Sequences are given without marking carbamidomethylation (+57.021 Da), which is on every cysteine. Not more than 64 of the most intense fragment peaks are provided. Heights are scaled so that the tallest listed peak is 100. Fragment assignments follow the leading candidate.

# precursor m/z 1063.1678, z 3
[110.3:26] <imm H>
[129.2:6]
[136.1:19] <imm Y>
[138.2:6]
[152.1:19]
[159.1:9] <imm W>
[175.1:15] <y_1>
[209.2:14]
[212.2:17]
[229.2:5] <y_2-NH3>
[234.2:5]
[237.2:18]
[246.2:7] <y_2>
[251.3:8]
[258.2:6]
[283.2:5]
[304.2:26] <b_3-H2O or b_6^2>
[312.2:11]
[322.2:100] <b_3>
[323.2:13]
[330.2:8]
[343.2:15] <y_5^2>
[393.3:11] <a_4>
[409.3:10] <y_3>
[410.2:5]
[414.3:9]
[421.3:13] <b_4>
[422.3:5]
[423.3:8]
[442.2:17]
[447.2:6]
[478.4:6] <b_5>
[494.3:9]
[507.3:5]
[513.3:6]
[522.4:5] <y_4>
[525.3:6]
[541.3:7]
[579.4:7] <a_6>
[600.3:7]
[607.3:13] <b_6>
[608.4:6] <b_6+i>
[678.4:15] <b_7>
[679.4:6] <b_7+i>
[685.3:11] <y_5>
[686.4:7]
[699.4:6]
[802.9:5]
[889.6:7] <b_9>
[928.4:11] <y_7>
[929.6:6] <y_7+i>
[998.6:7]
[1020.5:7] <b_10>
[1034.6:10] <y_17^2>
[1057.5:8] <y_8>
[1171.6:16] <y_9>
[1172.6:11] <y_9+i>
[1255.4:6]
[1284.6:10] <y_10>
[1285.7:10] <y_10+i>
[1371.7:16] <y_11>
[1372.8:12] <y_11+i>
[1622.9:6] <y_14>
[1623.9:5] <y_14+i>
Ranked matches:
1. ALHVGEAPNMVVCWGGHSINENEYLYAR picked at isotope +1 - 85%
2. none of these - 15%
Elemental formula: C140H208N40O42S2
Calculated monoisotopic mass: 3185.4811 Da
Share of listed intensity explained: 64%
From protein: Pyrimidine/purine nucleotide 5'-monophosphate nucleosidase (ppnN, P0ADS0)
Taxon: Escherichia coli
Neutral mass: 3186.482 Da (M+1 peak)

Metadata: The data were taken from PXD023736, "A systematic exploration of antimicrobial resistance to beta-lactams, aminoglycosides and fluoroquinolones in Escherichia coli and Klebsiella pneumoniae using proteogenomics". The analysed material came from Escherichia coli. Sample conditions: material: cell pellet; medium: Mueller-Hinton II broth; time: overnight culture. Proteins were proteolysed with trypsin. Setup: Orbitrap Fusion Lumos, HCD. Fragment tolerance: 0.5 m/z.